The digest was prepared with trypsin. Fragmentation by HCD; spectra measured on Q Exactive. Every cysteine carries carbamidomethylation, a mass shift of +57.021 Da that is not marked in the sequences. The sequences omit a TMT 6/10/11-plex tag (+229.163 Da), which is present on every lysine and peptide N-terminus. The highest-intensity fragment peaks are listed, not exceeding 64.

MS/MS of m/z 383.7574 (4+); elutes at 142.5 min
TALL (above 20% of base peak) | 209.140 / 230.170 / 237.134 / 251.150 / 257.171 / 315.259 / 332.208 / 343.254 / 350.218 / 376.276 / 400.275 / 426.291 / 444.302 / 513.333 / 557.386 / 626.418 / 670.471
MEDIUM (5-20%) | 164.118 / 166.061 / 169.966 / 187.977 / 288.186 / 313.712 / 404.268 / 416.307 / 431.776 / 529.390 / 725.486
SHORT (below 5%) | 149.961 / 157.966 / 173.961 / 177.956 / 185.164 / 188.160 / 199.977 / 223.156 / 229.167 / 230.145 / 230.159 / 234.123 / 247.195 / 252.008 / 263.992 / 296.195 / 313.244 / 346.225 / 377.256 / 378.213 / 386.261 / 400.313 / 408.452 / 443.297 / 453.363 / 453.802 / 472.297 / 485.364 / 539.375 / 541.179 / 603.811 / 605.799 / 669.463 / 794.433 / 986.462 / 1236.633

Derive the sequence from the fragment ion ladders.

The neutral mass calculated from the precursor m/z 383.7574 and charge 4+ is 1531.000 Da.

y ions: C-terminus first, starting mass water plus a proton (19.018):
y1 376.276: +357.258 = K(+229.16)
y2 513.333: +137.057 = H
y3 626.418: +113.085 = L/I
y4 725.486: +99.068 = V
What remains between the final y ion and the whole peptide (MH+)? 806.52 = an unresolved gap

b series read N-terminus first; origin at a proton (1.007):
b1 343.254: +342.247 = L/I with the terminal +229.16
b2 444.302: +101.048 = T
b3 557.386: +113.084 = L/I
b4 670.471: +113.085 = L/I

Given the precursor mass, the b ion at 670.471 and the y ion at 725.486 break bonds that are 137.06 apart: H

Calculated mass 1531.002 Da; matched peptide LTLLHVLHK. The steps do not tell L from I, so the letters chosen there are not shown by the ladders.

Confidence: 99%
Peak annotations: 376.276 (y1+), 513.333 (y2+), 257.171 (y2++), 626.418 (y3+), 313.712 (y3++), 725.486 (y4+), 431.776 (y5++), 288.186 (y5+++), 343.254 (b1+), 444.302 (b2+), 557.386 (b3+), 670.471 (b4+), 404.268 (b5++), 453.802 (b6++), 426.291 (b2-H2O+), 539.375 (b3-H2O+), 315.259 (a1+), 416.307 (a2+), 529.390 (a3+), 209.140 (internal HV-CO), 223.156 (internal LH-CO), 237.134 (internal HV), 251.150 (internal LH), 350.218 (internal LHV), 230.170 (cleaved tag)